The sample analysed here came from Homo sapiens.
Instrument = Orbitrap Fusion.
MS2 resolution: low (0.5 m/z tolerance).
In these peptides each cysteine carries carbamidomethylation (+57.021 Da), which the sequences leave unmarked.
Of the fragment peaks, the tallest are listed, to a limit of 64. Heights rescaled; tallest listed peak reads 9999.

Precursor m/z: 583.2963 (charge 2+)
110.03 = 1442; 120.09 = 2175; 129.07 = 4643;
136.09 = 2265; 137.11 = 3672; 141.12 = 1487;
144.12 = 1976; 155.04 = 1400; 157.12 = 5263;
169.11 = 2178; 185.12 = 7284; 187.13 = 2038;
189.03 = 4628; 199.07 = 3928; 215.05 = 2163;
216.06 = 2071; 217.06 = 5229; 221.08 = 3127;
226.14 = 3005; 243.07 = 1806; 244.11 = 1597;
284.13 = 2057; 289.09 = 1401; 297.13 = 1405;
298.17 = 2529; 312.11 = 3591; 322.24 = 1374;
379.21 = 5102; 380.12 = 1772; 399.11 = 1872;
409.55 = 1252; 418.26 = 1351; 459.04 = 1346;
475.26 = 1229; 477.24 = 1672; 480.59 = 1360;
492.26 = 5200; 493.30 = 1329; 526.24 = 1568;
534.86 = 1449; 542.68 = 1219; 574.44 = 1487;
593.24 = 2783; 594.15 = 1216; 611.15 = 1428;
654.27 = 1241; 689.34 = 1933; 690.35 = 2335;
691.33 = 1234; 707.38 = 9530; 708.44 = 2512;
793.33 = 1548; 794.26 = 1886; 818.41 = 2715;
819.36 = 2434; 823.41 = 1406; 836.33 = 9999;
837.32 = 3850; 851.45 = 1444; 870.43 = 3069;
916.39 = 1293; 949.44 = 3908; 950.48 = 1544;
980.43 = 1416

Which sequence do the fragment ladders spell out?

Since the precursor at m/z 583.2963 has charge 2+, its neutral mass is 1164.578 Da.

Beginning at water plus a proton (19.018), read the y ions from the C-terminus:
y? 185.12: +166.10 = an unresolved gap
y? 322.24: +137.12 = H
y? 379.21: +56.97 = G
y? 492.26: +113.05 = L/I
y? 593.24: +100.98 = T
y? 707.38: +114.14 = N
y? 836.33: +128.95 = E
y? 949.44: +113.11 = L/I
End of the y ladder to MH+: 216.15 = perhaps D + T, or E + S (order unknown)

b series read N-terminus first; origin at a proton (1.007):
b2 217.06: +216.05 = perhaps D + T, or E + S (order unknown)
b4 459.04: +241.98 = perhaps E + L/I, or K/Q + N (order unknown)

Putting the steps together: <216.05>LENTLGH<166.10>. This is not a full sequence. Mass does not tell L from I, so L stands for either.

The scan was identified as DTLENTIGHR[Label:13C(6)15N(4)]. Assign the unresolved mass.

216.05 Da is DT, whose residues add up to 216.075.
166.10 Da is R[Label:13C(6)15N(4)], whose residues add up to 166.109.
Peptide mass: 1164.576 Da (calculated).

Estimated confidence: firm, 99%
Peak assignments: 185.12 = y1, 322.24 = y2, 379.21 = y3, 492.26 = y4, 593.24 = y5, 297.13 = y5^2, 707.38 = y6, 836.33 = y7, 949.44 = y8, 217.06 = b2, 459.04 = b4, 689.34 = y6-H2O, 690.35 = y6-NH3, 818.41 = y7-H2O, 199.07 = b2-H2O, 312.11 = b3-H2O, 189.03 = a2, 475.26 = y4-NH3 or y8^2, 574.44 = precursor-H2O^2, 110.03 = immonium H, 380.12 = y3 isotope, 493.30 = y4 isotope, 594.15 = y5 isotope, 691.33 = y6-NH3 isotope, 708.44 = y6 isotope, 837.32 = y7 isotope, 950.48 = y8 isotope